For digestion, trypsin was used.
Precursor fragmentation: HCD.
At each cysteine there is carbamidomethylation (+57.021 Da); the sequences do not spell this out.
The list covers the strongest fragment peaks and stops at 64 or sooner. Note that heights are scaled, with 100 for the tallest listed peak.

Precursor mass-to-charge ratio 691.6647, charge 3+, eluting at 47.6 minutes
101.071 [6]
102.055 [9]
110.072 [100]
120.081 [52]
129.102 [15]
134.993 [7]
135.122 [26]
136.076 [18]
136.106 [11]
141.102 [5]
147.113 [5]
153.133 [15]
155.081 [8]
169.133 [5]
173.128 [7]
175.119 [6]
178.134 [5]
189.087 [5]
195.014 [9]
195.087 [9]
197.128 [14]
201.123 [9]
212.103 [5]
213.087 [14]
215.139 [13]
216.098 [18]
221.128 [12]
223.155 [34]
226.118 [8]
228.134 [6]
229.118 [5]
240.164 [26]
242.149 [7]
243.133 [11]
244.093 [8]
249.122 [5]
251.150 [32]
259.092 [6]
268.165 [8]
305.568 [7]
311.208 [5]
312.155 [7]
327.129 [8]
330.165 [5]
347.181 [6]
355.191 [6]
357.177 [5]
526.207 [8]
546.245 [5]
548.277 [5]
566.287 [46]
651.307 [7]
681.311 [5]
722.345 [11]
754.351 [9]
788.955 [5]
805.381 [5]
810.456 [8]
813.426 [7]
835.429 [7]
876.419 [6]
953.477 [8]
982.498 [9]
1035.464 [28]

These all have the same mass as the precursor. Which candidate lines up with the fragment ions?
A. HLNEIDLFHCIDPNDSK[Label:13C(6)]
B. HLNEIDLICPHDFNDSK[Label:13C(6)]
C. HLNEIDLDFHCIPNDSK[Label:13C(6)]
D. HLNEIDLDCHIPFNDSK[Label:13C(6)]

Answer: A, HLNEIDLFHCIDPNDSK[Label:13C(6)]. Matched b and y ions: 11 for A, 6 for B, 8 for C and 7 for D.

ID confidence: 0.99
Assignments: y1 at 153.133, y2 at 240.164, y3 at 355.191, y5 at 566.287, y6 at 681.311, y9^2 at 546.245, b2 at 251.150, b6 at 722.345, b7 at 835.429, b8 at 982.498, b12^2 at 754.351, y1-18 at 135.122, y1-17 at 136.106, y4-18^2 at 226.118, y5-18 at 548.277, b3-18 at 347.181, a2 at 223.155, ID-28 internal at 201.123, PN internal at 212.103, DP internal at 213.087, EI-28 internal at 215.139, NE-28 internal at 216.098, LN internal at 228.134, ID internal at 229.118, EI internal at 243.133, NE internal at 244.093, DPN internal at 327.129, LNE internal at 357.177, HCID internal at 526.207, immonium E at 102.055, immonium H at 110.072, immonium F at 120.081